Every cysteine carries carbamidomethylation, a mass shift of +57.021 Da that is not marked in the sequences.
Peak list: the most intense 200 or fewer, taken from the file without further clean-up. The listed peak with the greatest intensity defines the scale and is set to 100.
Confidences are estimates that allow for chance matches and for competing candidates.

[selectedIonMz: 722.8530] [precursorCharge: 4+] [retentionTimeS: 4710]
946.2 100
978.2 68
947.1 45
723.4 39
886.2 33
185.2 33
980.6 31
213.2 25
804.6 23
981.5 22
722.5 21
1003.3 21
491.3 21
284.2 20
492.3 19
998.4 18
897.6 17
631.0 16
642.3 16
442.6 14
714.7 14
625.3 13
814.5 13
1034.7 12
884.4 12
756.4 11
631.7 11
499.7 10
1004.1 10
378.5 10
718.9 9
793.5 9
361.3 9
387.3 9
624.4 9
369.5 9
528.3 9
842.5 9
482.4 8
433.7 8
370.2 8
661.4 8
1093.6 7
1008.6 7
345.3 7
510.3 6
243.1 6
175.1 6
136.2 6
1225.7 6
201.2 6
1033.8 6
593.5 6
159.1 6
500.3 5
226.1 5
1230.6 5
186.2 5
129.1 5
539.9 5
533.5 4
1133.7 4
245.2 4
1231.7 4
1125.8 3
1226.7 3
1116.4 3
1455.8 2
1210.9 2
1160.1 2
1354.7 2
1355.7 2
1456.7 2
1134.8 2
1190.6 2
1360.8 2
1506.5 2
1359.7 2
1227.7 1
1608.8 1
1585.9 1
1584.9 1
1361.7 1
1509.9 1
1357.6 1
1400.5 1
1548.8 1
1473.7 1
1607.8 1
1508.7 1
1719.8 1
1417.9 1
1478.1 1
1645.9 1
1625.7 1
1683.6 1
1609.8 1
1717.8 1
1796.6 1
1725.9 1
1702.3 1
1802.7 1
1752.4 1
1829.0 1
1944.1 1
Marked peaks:
mz,ion
175.1,y1 +R
345.3,y3 +GI
492.3,y4 +F
980.6,y9
1093.6,y10 +I
1230.6,y11 +H
1359.7,y12 +E
1607.8,y14 +TF
804.6,y14++
897.6,y15++ +W
946.2,y16++ +P
1003.3,y17++ +N
528.3,b4
642.3,b5 +N
756.4,b6 +N
378.5,b6++
884.4,b7 +Q
442.6,b7++
998.4,b8 +N
499.7,b8++
1133.7,b19++
510.3,b4-H2O
624.4,b5-H2O
625.3,b5-NH3
433.7,b7-H2O++
387.3,a3
631.0,y16+++ or b15-H2O+++
159.1,imm(W)
1231.7,y11 iso1
Top candidate: ERELNNQNPWTFEHIATANMFGIR [99%]
Mods: none
Formula: C127H190N38O38S
Precursor mass error: +0.2 ppm
Explained intensity: 42%
Species: Mus musculus

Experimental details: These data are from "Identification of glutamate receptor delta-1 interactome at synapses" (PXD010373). Source species: Mus musculus. Recorded for this sample: strain: Swiss; material: brain synaptic membrane fraction; time: postnatal day 15; extract: immunoprecipitation, on-bead tryptic digest. Protein cleavage by trypsin. The fragmentation method was HCD, and the measurements were made on Orbitrap Fusion Lumos. The fragment scans are low resolution (about ±0.5 m/z).